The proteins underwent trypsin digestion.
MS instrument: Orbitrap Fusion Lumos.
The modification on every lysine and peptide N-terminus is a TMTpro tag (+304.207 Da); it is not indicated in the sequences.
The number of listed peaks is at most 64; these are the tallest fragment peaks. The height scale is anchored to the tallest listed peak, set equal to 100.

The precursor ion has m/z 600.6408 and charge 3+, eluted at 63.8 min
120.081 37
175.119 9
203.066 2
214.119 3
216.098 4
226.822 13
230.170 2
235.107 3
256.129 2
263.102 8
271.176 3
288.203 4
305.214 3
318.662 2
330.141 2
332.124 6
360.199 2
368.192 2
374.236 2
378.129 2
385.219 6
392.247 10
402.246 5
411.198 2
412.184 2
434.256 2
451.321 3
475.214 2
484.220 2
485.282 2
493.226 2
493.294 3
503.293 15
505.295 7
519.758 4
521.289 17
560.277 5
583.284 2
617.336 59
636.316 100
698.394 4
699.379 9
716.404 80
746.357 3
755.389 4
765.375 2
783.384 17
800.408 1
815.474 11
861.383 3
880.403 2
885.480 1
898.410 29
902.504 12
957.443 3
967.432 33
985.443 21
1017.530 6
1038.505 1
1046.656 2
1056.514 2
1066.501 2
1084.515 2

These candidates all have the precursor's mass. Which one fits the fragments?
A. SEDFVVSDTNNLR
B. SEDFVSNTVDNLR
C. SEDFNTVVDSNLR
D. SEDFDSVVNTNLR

It's D: SEDFDSVVNTNLR. Series b and y, matched ions: 9 for A, 8 for B, 8 for C and 16 for D.

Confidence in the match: very strong
Ion assignments:
m/z 636.32: b3
m/z 716.40: y6
m/z 617.34: y5
m/z 120.08: imm. F
m/z 967.43: b6-H2O
m/z 898.41: b5
m/z 985.44: b6
m/z 783.38: b4
m/z 521.29: b2
m/z 503.29: y4
m/z 902.50: y8
m/z 815.47: y7
m/z 392.25: b1
m/z 175.12: y1
m/z 699.38: y6-NH3
m/z 263.10: int DF
m/z 1017.53: y9
m/z 385.22: y3-NH3
m/z 402.25: y3
m/z 698.39: y6-H2O
m/z 755.39: a4
m/z 216.10: int NT
m/z 288.20: y2
m/z 957.44: a6
m/z 305.21: whole tag
m/z 235.11: int DF-CO
m/z 493.29: a2
m/z 214.12: int VN
m/z 271.18: y2-NH3
m/z 765.38: b4-H2O
m/z 1084.52: b7
m/z 1066.50: b7-H2O
m/z 203.07: int DS
m/z 378.13: int DFD
m/z 330.14: int NTN
m/z 485.28: y4-H2O
m/z 1056.51: a7
m/z 880.40: b5-H2O
m/z 885.48: y8-NH3
Another precursor seems to contribute: EAIASYDWAENAR (3+, m/z 600.63): y3 360.20, b2 505.30, y5 560.28, y6 746.36, y7 861.38